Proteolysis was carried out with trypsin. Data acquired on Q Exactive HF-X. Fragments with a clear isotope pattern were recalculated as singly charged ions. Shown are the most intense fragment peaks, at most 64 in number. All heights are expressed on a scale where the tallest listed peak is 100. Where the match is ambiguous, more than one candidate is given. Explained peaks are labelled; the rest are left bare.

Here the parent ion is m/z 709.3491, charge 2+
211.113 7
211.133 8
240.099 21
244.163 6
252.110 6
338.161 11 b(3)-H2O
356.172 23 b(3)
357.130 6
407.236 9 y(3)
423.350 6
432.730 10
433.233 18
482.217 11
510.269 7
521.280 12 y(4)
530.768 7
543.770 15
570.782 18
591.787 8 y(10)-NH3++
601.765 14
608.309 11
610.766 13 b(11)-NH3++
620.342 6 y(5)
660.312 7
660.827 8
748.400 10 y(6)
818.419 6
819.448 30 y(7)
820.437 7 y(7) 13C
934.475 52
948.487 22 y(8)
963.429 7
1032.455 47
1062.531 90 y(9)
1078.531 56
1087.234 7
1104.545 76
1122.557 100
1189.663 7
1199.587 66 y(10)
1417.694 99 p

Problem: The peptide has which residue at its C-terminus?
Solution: R, that is, arginine.

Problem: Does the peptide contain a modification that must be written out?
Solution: Yes, the peptide carries a heavy SILAC label on R12.

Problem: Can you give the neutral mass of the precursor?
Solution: In daltons, 1416.684, from (m/z − 1.00728) × 2.

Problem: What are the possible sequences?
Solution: AFHNEAQVNPER[Label:13C(6)], 0.99

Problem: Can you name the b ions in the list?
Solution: b3.

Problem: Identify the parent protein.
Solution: T-complex protein 1 subunit alpha (TCP1, P17987), residues 469 to 480.

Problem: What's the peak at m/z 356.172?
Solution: The peak at m/z 356.172 is the ion b(3), which here means the first 3 residues (AFH), charge 1+.